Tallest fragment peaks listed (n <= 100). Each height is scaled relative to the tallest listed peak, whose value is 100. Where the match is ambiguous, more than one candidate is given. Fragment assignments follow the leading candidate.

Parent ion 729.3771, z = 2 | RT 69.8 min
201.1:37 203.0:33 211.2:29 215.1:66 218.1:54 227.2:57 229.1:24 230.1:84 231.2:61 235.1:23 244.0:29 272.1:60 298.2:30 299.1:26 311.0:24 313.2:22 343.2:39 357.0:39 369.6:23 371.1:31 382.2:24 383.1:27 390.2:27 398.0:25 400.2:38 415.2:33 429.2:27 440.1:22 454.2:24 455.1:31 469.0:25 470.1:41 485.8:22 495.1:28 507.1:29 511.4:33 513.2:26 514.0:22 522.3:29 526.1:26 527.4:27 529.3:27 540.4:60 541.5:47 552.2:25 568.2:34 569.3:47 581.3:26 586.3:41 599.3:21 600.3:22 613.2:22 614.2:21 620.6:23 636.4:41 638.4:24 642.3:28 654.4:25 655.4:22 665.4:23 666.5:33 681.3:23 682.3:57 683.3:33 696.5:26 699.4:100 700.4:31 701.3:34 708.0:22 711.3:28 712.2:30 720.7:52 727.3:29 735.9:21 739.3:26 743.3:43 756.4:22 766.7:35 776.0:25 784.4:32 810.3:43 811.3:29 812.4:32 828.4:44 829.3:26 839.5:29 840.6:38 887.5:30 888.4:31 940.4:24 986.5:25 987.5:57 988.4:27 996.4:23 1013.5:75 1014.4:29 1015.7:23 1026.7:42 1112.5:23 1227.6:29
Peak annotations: y9 986.5, b2 +TQ 230.1, b3 +L 343.2, b5 +EN 586.3, b6 +L 699.4, b7 +E 828.4, b9 +QG 1013.5, b10 +V 1112.5, b11 +D 1227.6, b4-H2O 454.2, b5-NH3 569.3, b6-H2O 681.3, b9-NH3 996.4, precursor-H2O++ 720.7, b6 isotope 700.4, b7 isotope 829.3, b9 isotope 1014.4
Interpretation: TQLENLEQGVDVL (confident)
Molecular formula: C62H104N16O24
Monoisotopic mass: 1456.7409 Da
Bond coverage: 9 of 12
Cleavage: one end was not made by the enzyme
Order not fixed by the main ion series: T1-Q2, Q8-G9, V12-L13

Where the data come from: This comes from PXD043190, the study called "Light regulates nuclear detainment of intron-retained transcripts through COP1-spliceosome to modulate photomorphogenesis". The sample is from Arabidopsis thaliana. The sample: genotype: DCS5 overexpression (YFP tag); treatment: immunoprecipitation bait DCS5 (YFP tag). Cleavage enzyme: trypsin. Fragmentation by HCD; spectra measured on Orbitrap Fusion. The fragment scans are low resolution (about ±0.5 m/z).